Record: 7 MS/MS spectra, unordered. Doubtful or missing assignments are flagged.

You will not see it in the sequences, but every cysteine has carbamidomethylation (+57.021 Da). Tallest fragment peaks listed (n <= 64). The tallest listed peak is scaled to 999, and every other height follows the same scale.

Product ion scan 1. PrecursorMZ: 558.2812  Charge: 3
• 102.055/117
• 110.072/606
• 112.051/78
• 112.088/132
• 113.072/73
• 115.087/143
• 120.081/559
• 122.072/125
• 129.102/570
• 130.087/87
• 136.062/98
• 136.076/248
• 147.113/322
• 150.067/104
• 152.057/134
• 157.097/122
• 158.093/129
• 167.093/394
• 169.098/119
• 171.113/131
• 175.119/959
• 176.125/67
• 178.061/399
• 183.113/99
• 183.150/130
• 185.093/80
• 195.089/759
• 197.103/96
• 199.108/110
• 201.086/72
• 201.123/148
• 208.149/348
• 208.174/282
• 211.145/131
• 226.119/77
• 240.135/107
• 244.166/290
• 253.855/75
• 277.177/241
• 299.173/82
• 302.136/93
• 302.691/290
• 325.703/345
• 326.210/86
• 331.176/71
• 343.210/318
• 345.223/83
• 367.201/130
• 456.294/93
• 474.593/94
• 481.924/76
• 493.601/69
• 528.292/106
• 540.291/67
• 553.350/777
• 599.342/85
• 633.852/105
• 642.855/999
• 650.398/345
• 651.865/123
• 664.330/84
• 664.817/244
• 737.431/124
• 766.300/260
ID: TPS(ph)VSVDVASPPLPAR
Confidence in the match: low
Competing matches: TPSVS(ph)VDVASPPLPAR - very low; T(ph)PSVSVDVASPPLPAR - very low
These differ only in where the modification sits.
Protein's organism: Neurospora crassa | Neutral mass: 1671.822 Da
Peak identities, taking the likeliest candidate: 175.119 y1, 553.350 y5, 325.703 y6++, 650.398 y6, 343.210 y3, 766.300 b7, 277.177 y5++, 112.088 R-NH3 immonium, 171.113 a2, 367.201 b4-H3PO4, 158.093 y1-NH3, 737.431 y7, 199.108 b2, 456.294 y4, 302.136 internal SVD

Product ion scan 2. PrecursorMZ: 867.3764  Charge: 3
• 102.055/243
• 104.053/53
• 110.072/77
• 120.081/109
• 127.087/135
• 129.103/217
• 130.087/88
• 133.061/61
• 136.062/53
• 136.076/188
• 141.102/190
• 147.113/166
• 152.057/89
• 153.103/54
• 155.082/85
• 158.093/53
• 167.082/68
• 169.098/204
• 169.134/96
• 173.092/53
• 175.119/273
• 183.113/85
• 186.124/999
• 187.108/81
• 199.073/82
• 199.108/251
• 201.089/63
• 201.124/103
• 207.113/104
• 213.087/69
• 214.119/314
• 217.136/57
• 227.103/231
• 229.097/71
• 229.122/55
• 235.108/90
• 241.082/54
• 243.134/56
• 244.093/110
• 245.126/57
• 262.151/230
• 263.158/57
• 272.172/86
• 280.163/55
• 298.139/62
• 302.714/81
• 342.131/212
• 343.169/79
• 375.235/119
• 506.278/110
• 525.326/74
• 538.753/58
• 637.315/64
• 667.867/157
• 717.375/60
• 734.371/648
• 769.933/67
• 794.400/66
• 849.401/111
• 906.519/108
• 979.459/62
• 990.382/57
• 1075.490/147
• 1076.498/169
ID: TS(ph)AATMSSNPGT(ph)PPFSPGLNPGVPR
Confidence in the match: very low
Competing matches: TS(ph)AATMSS(ph)NPGTPPFSPGLNPGVPR - very low; TSAAT(ph)MSSNPGT(ph)PPFSPGLNPGVPR - very low; T(ph)SAATMSSNPGT(ph)PPFSPGLNPGVPR - very low
These differ only in where the modification sits.
Neutral mass: 2599.107 Da
Peak identities, taking the likeliest candidate: 186.124 y3++, 175.119 y1, 667.867 y13++, 120.081 F immonium, 906.519 y9, 272.172 y2, 979.459 y19++, 263.158 y5++, 104.053 M immonium, 158.093 y1-NH3

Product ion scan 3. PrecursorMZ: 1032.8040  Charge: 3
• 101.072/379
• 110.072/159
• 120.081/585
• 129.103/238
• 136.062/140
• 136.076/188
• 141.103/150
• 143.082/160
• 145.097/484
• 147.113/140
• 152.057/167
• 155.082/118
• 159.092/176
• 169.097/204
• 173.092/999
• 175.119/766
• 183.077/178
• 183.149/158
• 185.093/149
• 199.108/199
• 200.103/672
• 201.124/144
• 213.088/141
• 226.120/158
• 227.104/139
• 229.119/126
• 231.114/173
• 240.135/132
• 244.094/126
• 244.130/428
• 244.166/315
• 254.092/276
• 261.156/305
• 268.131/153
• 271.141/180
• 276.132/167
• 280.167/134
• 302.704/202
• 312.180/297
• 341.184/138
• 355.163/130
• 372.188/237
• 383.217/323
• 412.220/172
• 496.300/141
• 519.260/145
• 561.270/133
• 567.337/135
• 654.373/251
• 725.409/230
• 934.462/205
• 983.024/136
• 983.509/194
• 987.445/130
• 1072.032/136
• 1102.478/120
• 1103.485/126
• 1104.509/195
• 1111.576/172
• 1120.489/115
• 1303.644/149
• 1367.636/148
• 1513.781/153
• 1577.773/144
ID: TAAQFSVSPSTFQS(ph)PISSSSFM(ox)ASALAHR
Confidence in the match: low
Competing matches: TAAQFSVS(ph)PSTFQSPISSSSFM(ox)ASALAHR - very low; TAAQFSVSPS(ph)TFQSPISSSSFM(ox)ASALAHR - very low
These differ only in where the modification sits.
Neutral mass: 3095.390 Da
Peak identities, taking the likeliest candidate: 173.092 b2, 175.119 y1, 200.103 internal AQ, 120.081 F immonium, 145.097 a2, 244.130 b3, 101.072 Q immonium, 383.217 y3, 312.180 y2, 654.373 y6, 372.188 b4, 725.409 y7, 1104.509 y20++, 271.141 internal AAQ, 143.082 internal AA, 110.072 H immonium, 226.120 b3-H2O, 1513.781 y15-CH4SO, 1303.644 y13-CH4SO, 185.093 internal SP, 1367.636 y13, 519.260 b5, 1577.773 y15, 201.124 internal IS, 496.300 y4, 567.337 y5, 561.270 internal PSTFQ, 355.163 b4-NH3, 155.082 b2-H2O

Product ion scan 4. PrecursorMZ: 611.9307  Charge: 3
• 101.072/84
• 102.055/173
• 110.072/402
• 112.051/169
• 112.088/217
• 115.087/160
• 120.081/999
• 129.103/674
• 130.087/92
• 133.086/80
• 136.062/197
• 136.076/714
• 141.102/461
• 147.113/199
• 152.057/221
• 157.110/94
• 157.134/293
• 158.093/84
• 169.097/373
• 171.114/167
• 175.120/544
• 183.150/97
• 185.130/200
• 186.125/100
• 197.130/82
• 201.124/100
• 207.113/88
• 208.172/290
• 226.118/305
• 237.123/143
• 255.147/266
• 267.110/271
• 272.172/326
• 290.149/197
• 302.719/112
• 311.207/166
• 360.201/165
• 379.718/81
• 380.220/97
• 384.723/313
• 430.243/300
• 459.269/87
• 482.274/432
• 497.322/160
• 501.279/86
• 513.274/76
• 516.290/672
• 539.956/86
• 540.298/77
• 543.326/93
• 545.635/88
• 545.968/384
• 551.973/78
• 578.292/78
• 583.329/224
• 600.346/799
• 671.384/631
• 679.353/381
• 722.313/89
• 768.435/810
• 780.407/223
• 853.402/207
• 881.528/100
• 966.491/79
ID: HETGS(ph)IDSFTYGVANR
Confidence in the match: low
Competing matches: HETGSIDS(ph)FTYGVANR - very low; HET(ph)GSIDSFTYGVANR - very low
These differ only in where the modification sits.
Protein's organism: Neurospora crassa | Neutral mass: 1832.770 Da
Peak identities, taking the likeliest candidate: 120.081 F immonium, 136.076 Y immonium, 516.290 y5, 175.120 y1, 110.072 H immonium, 679.353 y6, 267.110 b2, 780.407 y7, 112.088 R-NH3 immonium, 102.055 E immonium, 360.201 y3, 157.110 y1-H2O, 722.313 b7-H3PO4, 459.269 y4, 158.093 y1-NH3

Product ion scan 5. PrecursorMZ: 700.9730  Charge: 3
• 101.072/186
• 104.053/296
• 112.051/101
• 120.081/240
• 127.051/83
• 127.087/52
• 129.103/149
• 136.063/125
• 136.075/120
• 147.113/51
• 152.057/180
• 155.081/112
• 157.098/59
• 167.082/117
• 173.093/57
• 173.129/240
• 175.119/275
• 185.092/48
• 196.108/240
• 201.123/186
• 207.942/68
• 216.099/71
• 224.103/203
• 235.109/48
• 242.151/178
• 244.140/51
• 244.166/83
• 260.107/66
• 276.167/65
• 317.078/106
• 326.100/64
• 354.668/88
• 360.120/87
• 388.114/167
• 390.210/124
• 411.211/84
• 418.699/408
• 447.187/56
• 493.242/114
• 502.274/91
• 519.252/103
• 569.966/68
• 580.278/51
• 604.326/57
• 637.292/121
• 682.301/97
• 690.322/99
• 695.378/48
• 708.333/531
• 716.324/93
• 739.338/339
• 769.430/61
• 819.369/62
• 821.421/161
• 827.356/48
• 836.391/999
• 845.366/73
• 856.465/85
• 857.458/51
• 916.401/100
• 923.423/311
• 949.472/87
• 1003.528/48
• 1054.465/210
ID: GS(ph)PPTASGALQMSPGYENTR
Confidence in the match: fairly high
Competing matches: GSPPTAS(ph)GALQMSPGYENTR - very low
These differ only in where the modification sits.
Elemental formula: C84H134N25O34PS | Protein's organism: Neurospora crassa | Neutral mass: 2099.897 Da | Order taken from the database: G1-Q11, G15-Y16
Peak identities, taking the likeliest candidate: 836.391 y7, 708.333 b9-H3PO4, 418.699 y7++, 739.338 y6, 923.423 y8, 104.053 M immonium, 175.119 y1, 1054.465 y9, 224.103 b3-H3PO4, 101.072 Q immonium, 242.151 internal LQ, 821.421 b10-H3PO4, 390.210 y3, 637.292 b8-H3PO4, 136.075 Y immonium, 167.082 internal SP-H2O, 493.242 b6-H3PO4, 155.081 internal PG, 519.252 y4, 949.472 b11-H3PO4, 127.051 b2-H3PO4, 216.099 internal NT, 260.107 internal QM, 276.167 y2, 819.369 y7-NH3, 157.098 internal SP-CO, 173.093 internal TA, 447.187 internal PGYE, 127.087 internal PG-CO, 580.278 b7-H3PO4, 185.092 internal SP

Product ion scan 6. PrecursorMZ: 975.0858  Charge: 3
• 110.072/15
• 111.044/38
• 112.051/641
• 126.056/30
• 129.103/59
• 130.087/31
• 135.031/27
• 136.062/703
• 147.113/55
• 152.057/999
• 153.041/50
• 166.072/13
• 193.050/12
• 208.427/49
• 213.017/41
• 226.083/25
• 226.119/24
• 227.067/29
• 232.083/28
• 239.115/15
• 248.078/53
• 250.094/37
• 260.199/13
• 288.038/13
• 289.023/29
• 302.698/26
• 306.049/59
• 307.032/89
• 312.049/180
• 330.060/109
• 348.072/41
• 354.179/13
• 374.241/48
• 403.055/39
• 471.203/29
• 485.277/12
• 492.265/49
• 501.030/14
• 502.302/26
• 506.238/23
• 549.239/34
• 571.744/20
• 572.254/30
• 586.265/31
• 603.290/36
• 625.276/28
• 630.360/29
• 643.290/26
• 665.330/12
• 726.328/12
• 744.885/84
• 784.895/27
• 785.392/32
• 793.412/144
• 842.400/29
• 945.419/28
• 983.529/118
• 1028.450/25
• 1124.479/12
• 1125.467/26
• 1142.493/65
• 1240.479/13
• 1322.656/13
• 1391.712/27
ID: TMTHTATSNT(ph)NPPPS(ph)NQPQQQQGGIK
Confidence in the match: low
Competing matches: TMTHTATS(ph)NTNPPPS(ph)NQPQQQQGGIK - very low; TMTHTAT(ph)SNTNPPPS(ph)NQPQQQQGGIK - very low
These differ only in where the modification sits.
Protein's organism: Neurospora crassa | Neutral mass: 2922.236 Da
Peak identities, taking the likeliest candidate: 793.412 y15-H3PO4++, 983.529 y9, 744.885 y14-H3PO4++, 1142.493 b11-H3PO4, 129.103 y1-H2O, 147.113 y1, 492.265 y9++, 374.241 y4, 130.087 y1-NH3, 572.254 b5, 842.400 y15++, 630.360 y6, 471.203 b4, 945.419 b9, 625.276 b6-H2O, 1391.712 y13-H3PO4, 643.290 b6, 502.302 y5, 1028.450 b10-H3PO4, 571.744 b11-H3PO4++, 110.072 H immonium, 260.199 y2, 1240.479 b11, 354.179 internal QPQ, 726.328 b7-H2O, 485.277 y5-NH3

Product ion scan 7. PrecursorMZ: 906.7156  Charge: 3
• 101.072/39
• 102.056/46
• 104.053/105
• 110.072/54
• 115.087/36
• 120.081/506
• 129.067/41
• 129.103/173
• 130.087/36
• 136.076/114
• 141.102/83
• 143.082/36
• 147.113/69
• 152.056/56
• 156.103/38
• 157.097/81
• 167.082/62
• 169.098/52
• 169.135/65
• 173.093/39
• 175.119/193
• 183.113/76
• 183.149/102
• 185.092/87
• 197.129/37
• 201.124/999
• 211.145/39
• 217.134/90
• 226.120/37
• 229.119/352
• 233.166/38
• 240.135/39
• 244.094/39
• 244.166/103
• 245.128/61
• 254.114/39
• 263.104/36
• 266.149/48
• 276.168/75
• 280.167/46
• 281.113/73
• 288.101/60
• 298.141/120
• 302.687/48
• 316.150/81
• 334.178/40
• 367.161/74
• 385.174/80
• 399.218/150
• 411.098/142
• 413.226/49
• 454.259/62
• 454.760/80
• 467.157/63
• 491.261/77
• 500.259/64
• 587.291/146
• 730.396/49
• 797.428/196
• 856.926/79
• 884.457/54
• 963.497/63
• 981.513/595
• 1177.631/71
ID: DLSSMYDFDGAGDS(ph)PVPSPLSSHTR
Confidence in the match: medium
Competing matches: DLSSMY(ph)DFDGAGDSPVPSPLSSHTR - very low
These differ only in where the modification sits.
Protein's organism: Neurospora crassa | Neutral mass: 2717.125 Da
Peak identities, taking the likeliest candidate: 201.124 a2, 981.513 y9, 120.081 F immonium, 229.119 b2, 797.428 y7, 175.119 y1, 399.218 y7++, 587.291 y5, 298.141 b3-H2O, 136.076 Y immonium, 104.053 M immonium, 183.149 internal PL-CO, 185.092 internal PS, 157.097 internal PS-CO, 316.150 b3, 385.174 b4-H2O, 491.261 y9++, 276.168 y2, 1177.631 y11, 169.135 internal PV-CO, 500.259 y4, 963.497 y9-H2O, 167.082 internal PS-H2O, 884.457 y8, 110.072 H immonium, 413.226 y3, 129.067 internal GA, 101.072 internal GA-CO, 211.145 internal PL, 244.094 internal DGA, 197.129 internal PV, 263.104 internal DF

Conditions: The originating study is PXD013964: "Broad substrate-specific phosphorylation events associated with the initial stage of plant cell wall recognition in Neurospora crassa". The sample originates from Neurospora crassa. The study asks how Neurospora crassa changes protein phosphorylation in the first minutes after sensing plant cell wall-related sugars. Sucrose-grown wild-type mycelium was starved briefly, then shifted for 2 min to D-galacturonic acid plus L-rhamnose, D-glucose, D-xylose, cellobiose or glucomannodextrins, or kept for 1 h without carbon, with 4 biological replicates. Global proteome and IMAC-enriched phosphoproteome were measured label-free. The sample: strain: FGSC 2489; genotype: wild type; medium: Vogel's salts, pre-grown on 2% sucrose; treatment: glucomannodextrins; dose: 2 mM; time: 2 minute; extract: IMAC phosphopeptide enrichment. The digesting enzyme was trypsin. MS instrument: Q Exactive.